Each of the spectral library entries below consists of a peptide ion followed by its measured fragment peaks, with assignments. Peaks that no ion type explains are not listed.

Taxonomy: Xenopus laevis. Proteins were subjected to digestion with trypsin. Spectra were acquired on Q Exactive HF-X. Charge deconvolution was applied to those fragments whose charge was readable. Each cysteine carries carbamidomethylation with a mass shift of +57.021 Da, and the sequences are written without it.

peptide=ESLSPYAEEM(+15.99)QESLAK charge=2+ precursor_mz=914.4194
101.0710 2 imm(Q)
102.0551 3 a1
129.1021 9 y1-H2O
136.0755 10 imm(Y)
147.1126 9 y1
185.0919 5 internal-SP
199.0713 11 b2-H2O
201.1229 9 y2-NH3
217.0819 9 b2
218.1498 7 y2
233.1285 14 internal-PY-CO
261.1230 13 internal-PY
288.1549 4 internal-SLS
312.1551 16 b3-H2O
330.1646 8 b3
331.2335 2 y3
332.1597 9 internal-PYA
399.1870 14 b4-H2O
417.1973 5 b4
418.2648 6 y4
461.2013 3 internal-PYAE
547.3076 3 y5
822.4002 3 y7
951.4420 7 y8
1016.4939 5 y9-CH4SO
1080.4882 17 y9
1087.5273 10 y10-CH4SO
1151.5240 24 y10
1314.5961 11 y11
1347.6418 29 y12-CH4SO
1411.6388 100 y12
1498.6711 5 y13
Confidence: almost certain, 99%

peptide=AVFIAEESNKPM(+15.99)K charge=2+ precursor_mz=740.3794
120.0809 71 imm(F)
129.1022 25 y1-H2O
130.0865 12 y1-NH3
143.1179 34 a2
147.1129 18 y1
171.1127 42 b2
233.1644 46 internal-FI-CO
243.1448 5 internal-NK
245.0955 5 internal-PM(+15.99)
261.1597 16 internal-FI
318.1809 100 b3
327.2019 12 y3-CH4SO
391.2006 36 y3
403.2712 7 a4
431.2643 12 b4
493.2509 11 y9-CH4SO++
502.3017 6 b5
519.2974 7 y4
525.2495 27 y9++
581.7907 6 y10++
708.3790 17 precursor-CH4SO++
720.3709 11 y6
785.4127 7 y7-CH4SO
849.4135 16 y7
914.4528 12 y8-CH4SO
978.4592 29 y8
985.4926 67 y9-CH4SO
1049.4929 98 y9
1162.5715 9 y10
1309.6451 29 y11
Confidence: almost certain, 99%

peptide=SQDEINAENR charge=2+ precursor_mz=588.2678
101.0715 2 imm(Q)
102.0555 3 imm(E)
175.1192 9 y1
188.1032 4 a2
198.0873 4 b2-H2O
199.0715 9 b2-NH3
216.0981 36 b2
217.0828 2 internal-DE-CO
227.0670 3 internal-DE-H2O
228.1351 2 internal-IN
244.0928 4 internal-QD
245.0768 7 internal-DE
272.1350 4 y2-NH3
289.1620 15 y2
299.1726 2 internal-INA
314.0982 8 b3-NH3
331.1248 15 b3
358.1613 2 internal-DEI
373.1351 2 internal-QDE
418.2048 7 y3
432.1756 2 a4
442.1583 3 b4-H2O
443.1403 4 b4-NH3
460.1673 8 b4
489.2418 17 y4
586.2571 7 y5-NH3
603.2847 54 y5
716.3687 39 y6
827.3970 6 y7-H2O
845.4107 31 y7
942.4311 3 y8-H2O
943.4146 6 y8-NH3
960.4381 100 y8
1070.4858 5 y9-H2O
1071.4739 9 y9-NH3
Confidence: almost certain, 99%

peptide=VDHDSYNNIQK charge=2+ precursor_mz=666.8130
101.0713 25 imm(Q)
110.0715 70 imm(H)
129.1022 66 y1-H2O
130.0863 30 y1-NH3
136.0756 15 imm(Y)
147.1126 44 y1
187.1077 8 a2
253.0928 61 internal-DH
257.1604 41 y2-H2O
258.1446 72 y2-NH3
275.1708 41 y2
334.1503 11 b3-H2O
340.1263 6 internal-HDS
352.1610 27 b3
368.1200 17 internal-DHD
388.2552 9 y3
464.6743 10 b8-NH3++
467.1874 25 b4
554.2202 10 b5
616.3416 8 y5
657.8032 18 precursor-H2O++
689.2848 6 a6
699.2714 8 b6-H2O
717.2818 16 b6
779.4018 6 y6
813.3175 8 b7-H2O
831.3270 22 b7
866.4339 48 y7
927.3604 14 b8-H2O
928.3483 10 b8-NH3
945.3689 76 b8
964.4368 9 y8-NH3
981.4611 57 y8
1030.4585 7 a9
1041.4310 6 b9-NH3
1058.4524 32 b9
1101.4937 15 y9-NH3
1118.5210 100 y9
1215.5353 16 y10-H2O
1233.5496 39 y10
Confidence: almost certain, 99%